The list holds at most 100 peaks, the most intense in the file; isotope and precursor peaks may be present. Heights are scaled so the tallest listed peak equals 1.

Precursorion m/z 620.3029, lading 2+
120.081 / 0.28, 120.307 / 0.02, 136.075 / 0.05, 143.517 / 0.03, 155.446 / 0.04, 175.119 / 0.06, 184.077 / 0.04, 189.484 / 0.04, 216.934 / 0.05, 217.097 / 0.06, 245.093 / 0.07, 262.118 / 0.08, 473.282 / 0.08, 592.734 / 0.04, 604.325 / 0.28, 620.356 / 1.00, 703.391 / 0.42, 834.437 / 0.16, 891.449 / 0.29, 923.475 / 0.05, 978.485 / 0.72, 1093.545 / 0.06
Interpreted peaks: y1+ at 175.119 | y4+ at 473.282 | y5+ at 604.325 | y6+ at 703.391 | y7+ at 834.437 | y8+ at 891.449 | y9+ at 978.485 | b2+ at 262.118 | b2-NH3+ at 245.093 | immonium F at 120.081
Best candidate: FNSGMVMQAVR - very strong, 99%
Mods: none
Explained intensity: 62%
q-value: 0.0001
Protein: Probable glutamine--tRNA ligase (LOC113508384, A0A7E5X451)
Location: 144-154
Protein's organism: Trichoplusia ni
Stretches of unproven order: F1-N2, Q8-V10

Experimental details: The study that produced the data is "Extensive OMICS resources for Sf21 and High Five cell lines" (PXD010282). Species listed for the study: Spodoptera frugiperda and Trichoplusia ni. Sample conditions: strain: High Five; material: cells; extract: tryptic peptides, high pH reversed-phase prefractionated; method: MaxQuant Andromeda peak list, HCD FTMS. The digestion used trypsin. Charge deconvolution was applied to those fragments whose charge was readable.